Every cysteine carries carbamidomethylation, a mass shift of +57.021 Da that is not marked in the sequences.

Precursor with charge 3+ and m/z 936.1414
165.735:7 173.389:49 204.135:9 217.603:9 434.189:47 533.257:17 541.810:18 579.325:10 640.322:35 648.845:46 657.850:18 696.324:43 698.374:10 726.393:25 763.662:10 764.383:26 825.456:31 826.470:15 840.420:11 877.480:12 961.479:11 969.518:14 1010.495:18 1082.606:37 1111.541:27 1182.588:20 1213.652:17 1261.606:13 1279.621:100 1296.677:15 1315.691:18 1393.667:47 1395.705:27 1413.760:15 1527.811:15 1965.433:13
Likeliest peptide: VTHQLFVSGLMTVNPATNTVYVN(deam)N(deam)GK (confident, 98%)
Formula: C124H196N32O40S | Monoisotopic mass: 2805.4007 Da | Bond coverage: 15 of 25 | Organism: Ferrimicrobium acidiphilum | Precursor neutral mass: 2805.402 Da
Explained peaks:
y12 1279.62
y13 1393.67
y4 434.19
b12-H2O²⁺ 648.85
y6 696.32
b10 1082.61
y12²⁺ 640.32
b7 825.46
y10 1111.54
b6 726.39
b12²⁺ 657.85
b10²⁺ 541.81
y9 1010.50
y5 533.26
b11 1213.65
b14 1527.81
b12-H2O 1296.68
b13 1413.76
b9 969.52
y12-H2O 1261.61
b13-H2O²⁺ 698.37
b5 579.33
y2 204.14

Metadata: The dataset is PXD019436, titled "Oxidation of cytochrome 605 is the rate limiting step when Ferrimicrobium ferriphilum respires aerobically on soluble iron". The sample under study is from Ferrimicrobium acidiphilum DSM 19497. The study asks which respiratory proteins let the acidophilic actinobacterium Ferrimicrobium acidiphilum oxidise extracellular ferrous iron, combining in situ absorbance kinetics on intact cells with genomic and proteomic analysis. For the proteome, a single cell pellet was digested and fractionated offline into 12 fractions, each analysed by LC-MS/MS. Recorded for this sample: run type: fraction series; strain: DSM 19497; material: cells; fraction: basic reverse phase fraction 04. The protease here was trypsin. Acquisition: HCD on Orbitrap Fusion.